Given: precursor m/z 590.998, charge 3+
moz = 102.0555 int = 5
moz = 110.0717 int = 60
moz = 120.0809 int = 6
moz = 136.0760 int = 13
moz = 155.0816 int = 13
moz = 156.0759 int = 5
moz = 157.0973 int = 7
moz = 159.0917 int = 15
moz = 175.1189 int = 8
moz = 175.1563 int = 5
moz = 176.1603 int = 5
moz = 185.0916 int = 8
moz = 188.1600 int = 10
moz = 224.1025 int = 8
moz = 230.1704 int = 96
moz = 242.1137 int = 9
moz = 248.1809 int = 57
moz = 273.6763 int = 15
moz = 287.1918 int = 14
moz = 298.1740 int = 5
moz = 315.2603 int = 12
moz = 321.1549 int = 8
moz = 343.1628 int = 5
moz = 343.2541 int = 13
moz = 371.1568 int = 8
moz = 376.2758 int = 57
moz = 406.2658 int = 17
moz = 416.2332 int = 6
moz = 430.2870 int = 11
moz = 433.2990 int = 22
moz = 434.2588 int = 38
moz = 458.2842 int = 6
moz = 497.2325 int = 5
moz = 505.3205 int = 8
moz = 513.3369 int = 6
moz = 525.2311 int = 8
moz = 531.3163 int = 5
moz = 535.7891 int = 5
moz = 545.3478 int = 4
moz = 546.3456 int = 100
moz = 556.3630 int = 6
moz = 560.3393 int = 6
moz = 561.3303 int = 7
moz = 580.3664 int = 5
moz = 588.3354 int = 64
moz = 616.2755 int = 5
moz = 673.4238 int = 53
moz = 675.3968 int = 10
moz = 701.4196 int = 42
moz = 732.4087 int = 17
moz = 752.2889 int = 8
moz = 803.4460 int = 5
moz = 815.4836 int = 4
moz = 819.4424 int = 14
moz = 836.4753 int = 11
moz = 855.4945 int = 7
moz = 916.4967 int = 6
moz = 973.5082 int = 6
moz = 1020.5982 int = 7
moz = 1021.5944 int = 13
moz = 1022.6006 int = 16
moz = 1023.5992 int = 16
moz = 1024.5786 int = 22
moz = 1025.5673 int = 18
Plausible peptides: {"[TMT6plex]-GFPGLPGPSGEP[Oxidation]GK[TMT6plex]": "90%"}
Modifications: a TMT 6/10/11-plex tag on the N-terminus, oxidation on P12 and a TMT 6/10/11-plex tag on K14; Theoretical neutral mass: 1769.9718 Da; Intensity explained: 61%; Bonds covered: 12 of 13; Residues the ladder does not order: G10-E11
Peak annotations: 102.0555 = E immonium, 120.0809 = F immonium, 155.0816 = int(PG), 157.0973 = int(PS-CO), 185.0916 = int(PS), 224.1025 = int(GPS-H2O), 230.1704 = whole tag, 242.1137 = int(GPS), 273.6763 = y3^2, 287.1918 = b1, 371.1568 = int(PSGE), 376.2758 = y1, 406.2658 = a2, 433.2990 = y2, 434.2588 = b2, 525.2311 = int(PGPSGE), 531.3163 = b3, 535.7891 = y9^2, 546.3456 = y3, 560.3393 = a4, 588.3354 = b4, 673.4238 = a5, 701.4196 = b5, 732.4087 = y5, 819.4424 = y6, 855.4945 = b7, 916.4967 = y7, 973.5082 = y8

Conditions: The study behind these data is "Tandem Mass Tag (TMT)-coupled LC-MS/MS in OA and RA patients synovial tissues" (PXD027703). Organism(s): Homo sapiens. Synovial tissue lysed in SDT buffer (SDS, Tris, DTT), trypsin digestion, TMT labelling, high pH reversed-phase fractionation into fractions, LC-MS/MS on Q Exactive. Conditions of this sample: run type: fraction series; material: synovial tissue; mixed groups: rheumatoid arthritis pools and osteoarthritis pools; extract: high pH reversed-phase peptide fraction. Protease for the digest: trypsin. Recorded with HCD fragmentation (instrument: Q Exactive).